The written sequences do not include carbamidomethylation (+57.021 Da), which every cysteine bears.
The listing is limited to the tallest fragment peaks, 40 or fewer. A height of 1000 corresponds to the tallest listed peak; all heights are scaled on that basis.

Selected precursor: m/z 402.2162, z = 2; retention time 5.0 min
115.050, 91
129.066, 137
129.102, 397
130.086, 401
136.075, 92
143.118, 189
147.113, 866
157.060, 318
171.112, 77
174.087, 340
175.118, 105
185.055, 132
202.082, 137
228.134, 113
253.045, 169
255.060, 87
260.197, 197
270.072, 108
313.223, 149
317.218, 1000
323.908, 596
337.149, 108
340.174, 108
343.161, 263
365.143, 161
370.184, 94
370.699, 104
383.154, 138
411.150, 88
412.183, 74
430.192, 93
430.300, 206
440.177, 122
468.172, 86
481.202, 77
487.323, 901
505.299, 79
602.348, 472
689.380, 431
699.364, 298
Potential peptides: {"NSDGLGIK": 0.99}
Modifications: none | Chemical formula: C33H58N10O13 | Monoisotopic mass: 802.4185 Da | Bonds covered: 7 of 7 | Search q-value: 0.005 | Observed mass: 802.418 Da
Annotation:
  129.102 y1-H2O+
  130.086 y1-NH3+
  143.118 internal GL-CO
  147.113 y1+
  171.112 internal GL
  174.087 a2+
  185.055 b2-NH3+
  202.082 b2+
  228.134 internal GLG
  260.197 y2+
  317.218 y3+
  343.161 internal DGLG
  430.300 y4+
  487.323 y5+
  602.348 y6+
  689.380 y7+

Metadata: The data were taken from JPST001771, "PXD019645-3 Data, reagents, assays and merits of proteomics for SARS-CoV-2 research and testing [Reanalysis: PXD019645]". The sample: material: cells. The proteins had been digested by trypsin. Instrument: Orbitrap Fusion Lumos.